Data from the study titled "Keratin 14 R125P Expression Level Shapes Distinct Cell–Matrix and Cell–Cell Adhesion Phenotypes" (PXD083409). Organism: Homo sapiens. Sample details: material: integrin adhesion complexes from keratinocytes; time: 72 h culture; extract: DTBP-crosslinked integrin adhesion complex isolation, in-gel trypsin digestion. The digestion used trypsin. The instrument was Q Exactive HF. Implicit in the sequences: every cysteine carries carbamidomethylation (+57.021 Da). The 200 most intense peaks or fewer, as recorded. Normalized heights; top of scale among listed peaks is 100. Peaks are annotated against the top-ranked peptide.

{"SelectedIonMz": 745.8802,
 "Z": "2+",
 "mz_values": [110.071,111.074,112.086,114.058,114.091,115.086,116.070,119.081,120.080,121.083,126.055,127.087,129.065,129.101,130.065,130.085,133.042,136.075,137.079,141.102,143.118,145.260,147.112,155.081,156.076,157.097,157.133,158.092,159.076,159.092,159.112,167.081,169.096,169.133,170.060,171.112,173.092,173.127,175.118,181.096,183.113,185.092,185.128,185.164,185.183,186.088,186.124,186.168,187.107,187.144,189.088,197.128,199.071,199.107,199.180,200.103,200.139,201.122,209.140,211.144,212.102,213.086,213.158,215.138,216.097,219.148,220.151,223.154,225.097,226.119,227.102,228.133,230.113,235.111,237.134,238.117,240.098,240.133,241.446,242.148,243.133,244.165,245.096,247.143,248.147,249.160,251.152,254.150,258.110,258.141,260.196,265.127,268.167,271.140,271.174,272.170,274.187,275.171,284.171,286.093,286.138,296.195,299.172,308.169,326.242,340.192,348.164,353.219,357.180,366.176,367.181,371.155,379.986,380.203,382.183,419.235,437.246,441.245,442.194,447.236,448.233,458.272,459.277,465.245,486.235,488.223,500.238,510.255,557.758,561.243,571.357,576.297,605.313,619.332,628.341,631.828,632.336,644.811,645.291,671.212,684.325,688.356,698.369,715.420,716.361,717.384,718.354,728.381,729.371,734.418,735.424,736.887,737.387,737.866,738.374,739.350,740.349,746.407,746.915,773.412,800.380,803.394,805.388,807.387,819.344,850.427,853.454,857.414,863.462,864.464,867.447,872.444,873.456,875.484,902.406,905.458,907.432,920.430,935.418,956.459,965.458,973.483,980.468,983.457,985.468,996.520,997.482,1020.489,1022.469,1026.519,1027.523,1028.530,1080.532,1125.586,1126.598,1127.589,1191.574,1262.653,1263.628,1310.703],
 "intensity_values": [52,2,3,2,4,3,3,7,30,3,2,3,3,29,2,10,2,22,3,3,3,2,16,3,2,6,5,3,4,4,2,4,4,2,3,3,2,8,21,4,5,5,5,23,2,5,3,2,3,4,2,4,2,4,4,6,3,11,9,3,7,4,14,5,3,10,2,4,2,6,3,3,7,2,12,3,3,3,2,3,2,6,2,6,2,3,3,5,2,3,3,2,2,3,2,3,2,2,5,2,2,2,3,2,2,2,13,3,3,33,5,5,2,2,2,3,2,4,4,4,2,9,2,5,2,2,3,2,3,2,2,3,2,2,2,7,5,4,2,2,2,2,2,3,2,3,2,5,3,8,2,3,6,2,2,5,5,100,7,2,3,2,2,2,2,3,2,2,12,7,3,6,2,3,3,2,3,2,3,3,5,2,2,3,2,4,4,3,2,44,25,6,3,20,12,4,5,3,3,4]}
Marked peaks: 175.12 is y(1); 274.19 is y(2); 458.27 is y(4); 571.36 is y(5); 734.42 is y(6); 863.46 is y(7); 1026.52 is y(8); 1125.59 is y(9); 1262.65 is y(10); 631.83 is y(10)²⁺; 366.18 is b(3); 465.25 is b(4); 158.09 is y(1)-NH3; 441.25 is y(4)-NH3; 717.38 is y(6)-NH3; 348.16 is b(3)-H2O; 447.24 is b(4)-H2O; 739.35 is b(6)-H2O; 902.41 is b(7)-H2O; 201.12 is a(2); 437.25 is a(4); 736.89 is prec-H2O²⁺; 110.07 is immonium H; 112.09 is immonium R-NH3; 136.08 is immonium Y; 111.07 is immonium H iso1; 137.08 is immonium Y iso1; 367.18 is b(3) iso1; 459.28 is y(4) iso1; 735.42 is y(6) iso1; 864.46 is y(7) iso1; 1027.52 is y(8) iso1; 1028.53 is y(8) iso2; 1126.60 is y(9) iso1
Potential peptides:
- EVHVYEYIPSVR: 90%
Mods: none
Molecular formula: C69H103N17O20
Calculated mass: 1489.7565 Da
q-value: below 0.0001
Source protein: Beta-galactoside alpha-2,6-sialyltransferase 2 (ST6GAL2, Q96JF0)
Residues: 450-461
Organism: Homo sapiens
Observed mass: 1489.746 Da